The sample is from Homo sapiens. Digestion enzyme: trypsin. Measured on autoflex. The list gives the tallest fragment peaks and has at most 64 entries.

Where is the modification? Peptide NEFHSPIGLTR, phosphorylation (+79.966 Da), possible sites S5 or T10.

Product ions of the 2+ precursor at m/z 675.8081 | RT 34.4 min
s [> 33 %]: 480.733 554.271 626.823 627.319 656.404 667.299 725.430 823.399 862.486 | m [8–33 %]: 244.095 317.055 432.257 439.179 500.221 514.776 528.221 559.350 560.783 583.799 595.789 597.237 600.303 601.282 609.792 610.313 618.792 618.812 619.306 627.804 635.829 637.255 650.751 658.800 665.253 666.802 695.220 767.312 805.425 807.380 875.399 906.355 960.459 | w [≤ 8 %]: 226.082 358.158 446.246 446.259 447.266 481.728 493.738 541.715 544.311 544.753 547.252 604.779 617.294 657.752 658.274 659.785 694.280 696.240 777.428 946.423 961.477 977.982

The assignment to S5 agrees with y5 at 559.350, y6 at 656.404 and b5 at 695.220, while the assignment to T10 does not. It is on S5, making the peptide NEFHS[+79.9663]PIGLTR.

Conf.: 0.99
Peak labels: y6 656.404; y9^2 554.271; precursor-98^2 626.823; y8^2 480.733; y7 823.399; precursor-17^2 667.299; y8-98 862.486; y7-98 725.430; precursor-18^2 666.802; y10^2 618.792; b4 528.221; y8 960.459; b5 695.220; b5-98 597.237; y10-18^2 609.792; a4 500.221; b2 244.095; y5 559.350; b7-98 807.380; b2-18 226.082